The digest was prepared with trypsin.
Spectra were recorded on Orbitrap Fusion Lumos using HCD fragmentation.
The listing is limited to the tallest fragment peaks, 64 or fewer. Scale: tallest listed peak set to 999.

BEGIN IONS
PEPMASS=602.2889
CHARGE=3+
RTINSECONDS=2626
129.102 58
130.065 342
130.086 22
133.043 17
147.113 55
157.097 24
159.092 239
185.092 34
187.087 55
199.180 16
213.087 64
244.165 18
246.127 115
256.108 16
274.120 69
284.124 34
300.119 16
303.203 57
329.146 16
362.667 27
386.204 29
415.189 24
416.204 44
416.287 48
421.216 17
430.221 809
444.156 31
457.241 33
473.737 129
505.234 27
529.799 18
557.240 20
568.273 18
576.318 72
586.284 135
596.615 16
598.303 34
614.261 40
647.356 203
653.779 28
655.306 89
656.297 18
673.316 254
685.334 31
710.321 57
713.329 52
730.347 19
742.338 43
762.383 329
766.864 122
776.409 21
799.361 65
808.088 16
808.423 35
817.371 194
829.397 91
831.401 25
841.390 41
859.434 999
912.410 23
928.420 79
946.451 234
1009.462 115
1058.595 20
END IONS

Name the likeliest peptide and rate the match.
KQEAESWSPDAC[Carbamidomethyl]LGVK
Estimated confidence: firm

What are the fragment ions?
- 129.102: y1-18
- 130.086: y1-17
- 133.043: C(cam) immonium
- 147.113: y1
- 157.097: int(GV)
- 159.092: W immonium
- 185.092: b3-17(2+)
- 213.087: int(PD)
- 256.108: int(SW-18)
- 274.120: int(SW)
- 284.124: int(PDA)
- 300.119: int(SPD)
- 303.203: y3
- 329.146: int(QEA)
- 386.204: b3
- 416.287: y4
- 421.216: y8-18(2+)
- 430.221: y8(2+)
- 444.156: int(PDAC[Carbamidomethyl])
- 457.241: b4
- 473.737: y9(2+)
- 557.240: int(PDAC[Carbamidomethyl]L)
- 568.273: b5-18
- 576.318: y5
- 586.284: b5
- 596.615: precursor-17(3+)
- 614.261: int(PDAC[Carbamidomethyl]LG)
- 647.356: y6
- 655.306: b6-18
- 673.316: b6
- 762.383: y7
- 841.390: b7-18
- 859.434: y8
- 928.420: b8-18